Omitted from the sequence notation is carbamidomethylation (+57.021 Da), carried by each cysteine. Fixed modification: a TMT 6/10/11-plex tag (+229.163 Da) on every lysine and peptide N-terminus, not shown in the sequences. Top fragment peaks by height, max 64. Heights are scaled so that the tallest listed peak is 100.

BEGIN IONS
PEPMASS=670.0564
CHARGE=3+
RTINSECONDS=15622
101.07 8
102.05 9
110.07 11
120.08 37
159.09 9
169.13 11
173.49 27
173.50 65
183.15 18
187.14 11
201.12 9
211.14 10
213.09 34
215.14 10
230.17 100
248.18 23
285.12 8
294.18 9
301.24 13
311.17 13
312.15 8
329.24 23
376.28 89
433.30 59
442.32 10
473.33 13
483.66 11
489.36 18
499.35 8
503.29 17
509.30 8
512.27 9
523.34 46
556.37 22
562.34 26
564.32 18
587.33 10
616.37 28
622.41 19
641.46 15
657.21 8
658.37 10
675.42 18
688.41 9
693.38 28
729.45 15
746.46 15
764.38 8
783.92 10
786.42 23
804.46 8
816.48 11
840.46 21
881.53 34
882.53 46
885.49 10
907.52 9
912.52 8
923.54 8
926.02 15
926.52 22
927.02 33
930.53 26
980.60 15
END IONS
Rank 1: not identified
Precursor neutral mass: 2007.147 Da

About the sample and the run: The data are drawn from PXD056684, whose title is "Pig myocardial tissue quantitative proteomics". Sample: Sus scrofa domesticus. Conditions of this sample: strain: Large White; material: myocardial tissue. Digestion enzyme: trypsin. Instrument and fragmentation method: Orbitrap Fusion, HCD.